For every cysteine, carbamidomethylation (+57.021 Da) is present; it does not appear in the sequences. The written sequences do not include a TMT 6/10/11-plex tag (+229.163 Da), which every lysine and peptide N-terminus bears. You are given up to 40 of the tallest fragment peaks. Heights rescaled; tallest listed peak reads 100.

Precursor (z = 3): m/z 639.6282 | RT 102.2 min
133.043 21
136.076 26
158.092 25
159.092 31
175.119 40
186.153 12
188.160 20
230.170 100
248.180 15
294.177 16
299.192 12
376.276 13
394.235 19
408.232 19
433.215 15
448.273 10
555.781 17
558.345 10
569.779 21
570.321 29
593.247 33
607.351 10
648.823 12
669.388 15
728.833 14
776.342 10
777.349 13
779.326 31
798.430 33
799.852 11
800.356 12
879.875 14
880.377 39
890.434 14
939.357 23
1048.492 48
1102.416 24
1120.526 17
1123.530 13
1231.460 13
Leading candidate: SNRVEYCWCNSGR
Reliability: high
Next best: none close
Formula: C76[13C]4H122N25[15N]O25S2
Theoretical neutral mass: 1915.8620 Da
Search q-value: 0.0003
Protein match: Tissue-type plasminogen activator (PLAT, P00750)
Species: Homo sapiens
Precursor neutral mass: 1915.863 Da
Order not shown by the fragments: S1-R3, S11-G12
Labelled peaks: 230.170 is whole tag | 175.119 is y1 | 593.247 is y5 | 798.430 is b5-NH3 | 159.092 is imm(W) | 779.326 is y6 | 570.321 is b3-NH3 | 136.076 is imm(Y) | 158.092 is y1-NH3 | 1102.416 is y8 | 939.357 is y7 | 569.779 is b7++ | 133.043 is imm(C(cam)) | 408.232 is b5++ | 294.177 is b3++ | 669.388 is b4-NH3 | 433.215 is y4 | 1231.460 is y9 | 800.356 is b10++ isotope | 799.852 is b10++

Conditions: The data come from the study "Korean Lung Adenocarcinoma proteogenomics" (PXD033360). Taxonomy: Homo sapiens. Conditions of this sample: material: lung tissue; clinical group: never-smoker lung adenocarcinoma without EGFR or ALK alteration; extract: tryptic peptides, high-pH reversed-phase fraction, global proteome; fraction: 8. enzyme=trypsin. MS instrument: Q Exactive | fragmentation: HCD.